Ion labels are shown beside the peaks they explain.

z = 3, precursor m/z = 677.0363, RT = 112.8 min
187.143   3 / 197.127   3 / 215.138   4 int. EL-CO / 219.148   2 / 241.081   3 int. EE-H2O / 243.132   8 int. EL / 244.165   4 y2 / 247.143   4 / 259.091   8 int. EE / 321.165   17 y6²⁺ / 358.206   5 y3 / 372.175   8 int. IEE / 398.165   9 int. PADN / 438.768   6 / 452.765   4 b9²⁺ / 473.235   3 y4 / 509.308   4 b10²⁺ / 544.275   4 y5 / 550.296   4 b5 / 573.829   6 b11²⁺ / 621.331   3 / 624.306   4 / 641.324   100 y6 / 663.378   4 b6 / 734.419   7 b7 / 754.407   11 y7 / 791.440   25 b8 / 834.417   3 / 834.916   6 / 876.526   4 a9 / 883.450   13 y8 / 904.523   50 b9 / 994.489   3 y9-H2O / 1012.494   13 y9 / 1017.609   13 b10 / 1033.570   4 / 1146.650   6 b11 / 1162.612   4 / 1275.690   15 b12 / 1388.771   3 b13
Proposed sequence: IIGHELAGIIEEIPADNPK
Certainty: confident, 99%
Alternative assignments: -
Mods: none | Chemical formula: C91H149N23O29 | Monoisotopic mass: 2028.0892 Da | Intensity explained: 90% | Residues the ladder does not order: I1-E5, P18-K19

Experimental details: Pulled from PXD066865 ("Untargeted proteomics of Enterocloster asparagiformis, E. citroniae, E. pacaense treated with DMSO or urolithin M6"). Sample details: material: cell lysate; treatment: vehicle (DMSO); time: 4 h. Digestion enzyme: trypsin. MS/MS acquired on Orbitrap Fusion.